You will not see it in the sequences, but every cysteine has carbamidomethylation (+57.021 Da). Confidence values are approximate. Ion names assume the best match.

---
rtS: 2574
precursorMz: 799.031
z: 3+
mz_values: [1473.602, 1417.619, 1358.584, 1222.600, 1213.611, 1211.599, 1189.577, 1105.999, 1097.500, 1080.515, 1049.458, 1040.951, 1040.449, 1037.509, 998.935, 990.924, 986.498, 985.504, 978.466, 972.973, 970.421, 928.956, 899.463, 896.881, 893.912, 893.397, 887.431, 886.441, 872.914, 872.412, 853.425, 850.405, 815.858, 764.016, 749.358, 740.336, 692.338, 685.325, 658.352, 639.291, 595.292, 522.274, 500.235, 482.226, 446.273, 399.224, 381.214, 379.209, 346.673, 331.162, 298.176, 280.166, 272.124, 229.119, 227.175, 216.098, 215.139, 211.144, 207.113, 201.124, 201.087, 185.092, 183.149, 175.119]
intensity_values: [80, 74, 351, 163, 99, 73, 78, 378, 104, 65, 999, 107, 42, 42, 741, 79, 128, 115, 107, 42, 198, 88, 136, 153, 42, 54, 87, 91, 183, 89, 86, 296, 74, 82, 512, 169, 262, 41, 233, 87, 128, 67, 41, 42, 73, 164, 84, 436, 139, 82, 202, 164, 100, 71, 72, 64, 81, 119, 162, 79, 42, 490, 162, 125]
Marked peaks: 175.119 y1; 183.149 PL-CO internal; 185.092 b2; 211.144 PL internal; 215.139 LT internal; 280.166 b3-H2O; 298.176 b3; 346.673 y6^2+; 379.209 y3; 381.214 b4-H2O; 399.224 b4; 692.338 y6; 749.358 y7; 850.405 y8; 896.881 y15^2+; 970.421 y16^2+; 978.466 y9; 998.935 y17^2+; 1037.509 b9; 1040.449 y18-H2O^2+; 1040.951 y18-NH3^2+; 1049.458 y18^2+; 1105.999 y19^2+; 1358.584 y12; 1417.619 b12; 1473.602 y13
Leading candidate: SPLTGFYRN(deam)GYCQTGPTDFGR
ID confidence: high, 98%
Modified residues: deamidation on N9 | Intensity explained: 65% | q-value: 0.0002 | From protein: Slr1628 protein (slr1628, P74345) | Location: 23-43 | Taxon: Synechocystis sp. | Measured neutral mass: 2394.071 Da

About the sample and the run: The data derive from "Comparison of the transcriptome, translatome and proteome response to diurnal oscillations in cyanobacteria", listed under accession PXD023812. In terms of species, the sample is from Synechocystis sp. PCC 6803 substr. GT-I. Experimental condition: strain: PCC 6803 substrain GT-I; material: cells; medium: BG-11; setting: turbidostat photobioreactor, artificial day-night light regime, 7% CO2. Cleavage enzyme: trypsin. Spectra from Q Exactive HF, fragmentation method HCD.